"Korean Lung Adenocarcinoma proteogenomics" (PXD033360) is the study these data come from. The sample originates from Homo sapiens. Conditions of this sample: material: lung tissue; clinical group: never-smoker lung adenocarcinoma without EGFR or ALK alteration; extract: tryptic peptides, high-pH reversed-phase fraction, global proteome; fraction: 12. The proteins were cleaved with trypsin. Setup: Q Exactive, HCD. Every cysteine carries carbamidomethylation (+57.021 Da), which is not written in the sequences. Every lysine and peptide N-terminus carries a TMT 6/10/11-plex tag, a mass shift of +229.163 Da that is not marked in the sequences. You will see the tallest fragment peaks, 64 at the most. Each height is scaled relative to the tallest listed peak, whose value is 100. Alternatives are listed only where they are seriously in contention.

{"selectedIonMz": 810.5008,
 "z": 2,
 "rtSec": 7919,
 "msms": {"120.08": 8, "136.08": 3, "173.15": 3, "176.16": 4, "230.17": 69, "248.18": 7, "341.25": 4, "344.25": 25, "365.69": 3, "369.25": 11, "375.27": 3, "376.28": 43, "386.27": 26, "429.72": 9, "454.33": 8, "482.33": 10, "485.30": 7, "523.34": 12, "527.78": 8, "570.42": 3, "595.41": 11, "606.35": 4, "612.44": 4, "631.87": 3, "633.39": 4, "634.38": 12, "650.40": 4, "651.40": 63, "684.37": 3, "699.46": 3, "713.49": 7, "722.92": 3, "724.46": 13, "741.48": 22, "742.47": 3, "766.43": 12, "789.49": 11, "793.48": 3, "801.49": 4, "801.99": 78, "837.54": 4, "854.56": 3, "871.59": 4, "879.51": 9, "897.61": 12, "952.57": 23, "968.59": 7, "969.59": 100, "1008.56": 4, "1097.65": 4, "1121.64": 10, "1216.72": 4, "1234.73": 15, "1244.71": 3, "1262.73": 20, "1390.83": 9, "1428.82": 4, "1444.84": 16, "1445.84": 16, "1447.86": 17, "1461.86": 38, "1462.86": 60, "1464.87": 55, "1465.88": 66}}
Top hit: RILELDQFK
How sure: 0.99
Error: +3.6 ppm | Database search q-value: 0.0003 | Measured neutral mass: 1618.987 Da | Residues the ladder does not order: none
What each peak is: Imm-F 120.08, intact tag 230.17, y1 376.28, b1 386.27, b2-NH3 482.33, b6^2 485.30, y2 523.34, b3-NH3 595.41, b3 612.44, y3-H2O 633.39, y3-NH3 634.38, y3 651.40, a4 713.49, b4-NH3 724.46, b4 741.48, y4 766.43, prec-H2O^2 801.49, prec-NH3^2 801.99, b5-NH3 837.54, b5 854.56, y5 879.51, b6-NH3 952.57, b6 969.59, y6 1008.56, b7 1097.65, y7 1121.64, y8-H2O 1216.72, y8 1234.73, b8 1244.71